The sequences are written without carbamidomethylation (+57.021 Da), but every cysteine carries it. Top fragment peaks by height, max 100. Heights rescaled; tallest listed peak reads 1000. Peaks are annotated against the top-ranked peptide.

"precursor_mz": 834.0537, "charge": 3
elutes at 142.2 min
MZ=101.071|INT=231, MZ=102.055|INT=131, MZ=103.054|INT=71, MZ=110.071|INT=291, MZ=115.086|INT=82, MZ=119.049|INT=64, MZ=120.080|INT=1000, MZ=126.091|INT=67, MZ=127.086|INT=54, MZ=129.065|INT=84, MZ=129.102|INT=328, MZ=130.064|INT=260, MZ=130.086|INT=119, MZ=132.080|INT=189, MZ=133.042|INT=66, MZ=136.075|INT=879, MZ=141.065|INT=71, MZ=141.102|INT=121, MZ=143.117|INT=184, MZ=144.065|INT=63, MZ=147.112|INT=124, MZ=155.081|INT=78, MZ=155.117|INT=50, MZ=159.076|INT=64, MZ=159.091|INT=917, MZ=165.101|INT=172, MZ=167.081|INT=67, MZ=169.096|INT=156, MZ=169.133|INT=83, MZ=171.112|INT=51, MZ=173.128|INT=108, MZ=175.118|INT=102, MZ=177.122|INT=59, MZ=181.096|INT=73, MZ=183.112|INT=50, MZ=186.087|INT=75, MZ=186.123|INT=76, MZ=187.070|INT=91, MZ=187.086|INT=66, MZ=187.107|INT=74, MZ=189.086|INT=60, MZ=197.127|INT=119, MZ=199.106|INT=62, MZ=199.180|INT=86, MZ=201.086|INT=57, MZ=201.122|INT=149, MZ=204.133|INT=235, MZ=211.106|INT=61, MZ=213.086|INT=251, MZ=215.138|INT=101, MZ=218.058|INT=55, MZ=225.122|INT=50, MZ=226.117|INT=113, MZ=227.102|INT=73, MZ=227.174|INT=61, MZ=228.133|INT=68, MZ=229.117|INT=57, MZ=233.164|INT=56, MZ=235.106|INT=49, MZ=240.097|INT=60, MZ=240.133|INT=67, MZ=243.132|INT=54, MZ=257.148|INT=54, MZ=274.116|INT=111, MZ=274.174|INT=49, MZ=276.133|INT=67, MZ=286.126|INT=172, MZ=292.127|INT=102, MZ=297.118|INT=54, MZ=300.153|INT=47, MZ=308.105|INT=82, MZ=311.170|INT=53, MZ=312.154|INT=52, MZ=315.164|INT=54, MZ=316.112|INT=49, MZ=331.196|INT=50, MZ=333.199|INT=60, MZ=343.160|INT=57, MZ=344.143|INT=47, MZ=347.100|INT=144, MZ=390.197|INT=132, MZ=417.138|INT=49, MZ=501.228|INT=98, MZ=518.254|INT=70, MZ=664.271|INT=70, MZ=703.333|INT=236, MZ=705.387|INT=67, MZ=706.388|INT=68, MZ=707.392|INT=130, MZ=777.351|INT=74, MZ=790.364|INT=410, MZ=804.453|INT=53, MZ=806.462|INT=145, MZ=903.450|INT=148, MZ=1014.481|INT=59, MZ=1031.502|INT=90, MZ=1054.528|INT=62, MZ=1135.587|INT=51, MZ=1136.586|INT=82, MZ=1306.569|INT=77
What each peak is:
147.11,y1
204.13,y2
390.20,y4
518.25,y5
703.33,y7
790.36,y8
903.45,y9
1031.50,y10
171.11,b2
664.27,b6
777.35,b7
1306.57,b11
129.10,y1-H2O
130.09,y1-NH3
186.12,y2-H2O
187.11,y2-NH3
315.16,y3-H2O
187.09,y4-NH3++
501.23,y5-NH3
1014.48,y10-NH3
143.12,a2
159.08,int GE-CO
173.13,int LS-CO
183.11,int LS-H2O
186.09,int GQ
187.07,int GE
199.18,int II-CO
201.12,int LS
215.14,int EI-CO
218.06,int CG
225.12,int EI-H2O
227.17,int II
229.12,int ID
243.13,int EI
292.13,int YQ
300.15,int GEI
308.11,int FC
344.14,int IDD
347.10,int CGE
417.14,int DDW
101.07,immonium Q
102.06,immonium E
120.08,immonium F
133.04,immonium C(cam)
136.08,immonium Y
159.09,immonium W
Assignment: GIFCGEIIDDWYQLSGQQGEGK
ID confidence: 0.99
PTMs: only the fixed ones | Formula: C110H162N28O37S | Monoisotopic mass: 2499.1376 Da | Precursor error: +0.7 ppm | Bond coverage: 12 of 21 | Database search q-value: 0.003 | Observed mass: 2499.139 Da | Cleavage: one end was not made by the enzyme | Residues whose order the peaks leave open: G1-I2, F3-E6, I8-W11, G16-Q17, G19-E20

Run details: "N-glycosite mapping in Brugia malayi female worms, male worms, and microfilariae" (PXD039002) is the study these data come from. Species: Brugia malayi. Sample conditions: material: microfilariae; time: microfilariae; treatment: PNGase F deglycosylation in 18O water; extract: total tryptic peptides (no enrichment). The peptides result from digestion with trypsin. The peptide ions were fragmented by HCD; the mass spectrometer was Q Exactive.